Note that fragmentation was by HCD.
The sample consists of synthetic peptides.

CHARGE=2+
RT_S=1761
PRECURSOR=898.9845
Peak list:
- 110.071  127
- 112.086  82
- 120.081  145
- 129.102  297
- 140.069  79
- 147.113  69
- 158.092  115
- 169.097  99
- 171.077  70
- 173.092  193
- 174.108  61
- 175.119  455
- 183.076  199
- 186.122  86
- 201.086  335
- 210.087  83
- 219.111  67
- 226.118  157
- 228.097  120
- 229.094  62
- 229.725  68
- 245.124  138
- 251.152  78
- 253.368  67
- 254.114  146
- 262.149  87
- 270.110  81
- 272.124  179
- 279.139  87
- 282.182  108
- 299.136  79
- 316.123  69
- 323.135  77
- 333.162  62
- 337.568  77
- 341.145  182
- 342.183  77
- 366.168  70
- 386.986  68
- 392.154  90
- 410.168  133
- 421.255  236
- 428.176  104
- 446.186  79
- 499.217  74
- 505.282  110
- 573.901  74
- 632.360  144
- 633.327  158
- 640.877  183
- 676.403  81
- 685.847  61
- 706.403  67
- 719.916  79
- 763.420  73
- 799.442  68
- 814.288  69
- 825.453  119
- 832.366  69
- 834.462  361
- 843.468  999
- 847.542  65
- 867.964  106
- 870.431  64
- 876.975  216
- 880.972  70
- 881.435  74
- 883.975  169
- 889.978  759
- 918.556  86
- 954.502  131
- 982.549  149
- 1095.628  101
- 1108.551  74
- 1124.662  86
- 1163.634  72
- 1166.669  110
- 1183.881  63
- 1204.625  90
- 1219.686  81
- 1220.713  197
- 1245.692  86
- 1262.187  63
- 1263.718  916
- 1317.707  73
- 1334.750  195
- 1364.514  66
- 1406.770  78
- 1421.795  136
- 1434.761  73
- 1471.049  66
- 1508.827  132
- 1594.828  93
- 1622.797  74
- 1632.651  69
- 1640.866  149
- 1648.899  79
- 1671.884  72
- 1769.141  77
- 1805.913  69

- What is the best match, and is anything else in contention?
  * EAASSAPALRPLGAAATSR | very strong, 99%

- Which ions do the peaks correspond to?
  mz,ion
175.119,y1
262.149,y2
505.282,y5
633.327,y7
843.468,y9
640.877,y13++
676.403,y14++
719.916,y15++
763.420,y16++
834.462,y18++
201.086,b2
272.124,b3
446.186,b5
954.502,b10
1434.761,b16
158.092,y1-NH3
245.124,y2-NH3
825.453,y9-H2O
982.549,y10-NH3
1095.628,y11-NH3
1166.669,y12-NH3
1263.718,y13-NH3
632.360,y13-NH3++
1334.750,y14-NH3
1421.795,y15-NH3
1508.827,y16-NH3
183.076,b2-H2O
254.114,b3-H2O
341.145,b4-H2O
428.176,b5-H2O
499.217,b6-H2O
1204.625,b13-NH3
173.092,a2
1406.770,a16
889.978,p-H2O++
169.097,internal-AP
282.182,internal-PAL
112.086,imm R-NH3